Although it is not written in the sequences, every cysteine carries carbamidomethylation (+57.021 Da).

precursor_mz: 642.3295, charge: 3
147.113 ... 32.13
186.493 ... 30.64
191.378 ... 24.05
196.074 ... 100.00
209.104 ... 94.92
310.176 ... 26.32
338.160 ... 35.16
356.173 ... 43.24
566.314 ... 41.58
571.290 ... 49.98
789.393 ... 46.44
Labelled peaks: 147.113 = y_1, 310.176 = y_2, 571.290 = y_4, 789.393 = y_6, 209.104 = b_2, 356.173 = b_3, 566.314 = b_5, 338.160 = b_3-H2O
Peptide: HAFPLSNGQALFAFNYK (strong)
Backbone bonds with an ion: 7 of 16
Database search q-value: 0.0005
From protein: phosphatidylinositol-3,5-bisphosphate 3-phosphatase (Mtmr1, A0A8I5Y1D5)
Protein positions: 227-243
Precursor neutral mass: 1923.967 Da
Order not fixed by the main ion series: H1-A2, P4-L5, S6-L11, F12-A13, F14-N15

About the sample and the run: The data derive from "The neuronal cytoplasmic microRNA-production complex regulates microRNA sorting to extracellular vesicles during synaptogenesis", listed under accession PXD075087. Species of origin: Rattus norvegicus. Sample conditions: material: primary embryonic neurons; time: 7 days in vitro; treatment: TRBP antibody immunoprecipitation. The sample was digested using trypsin. Analysis was carried out on Q Exactive Plus.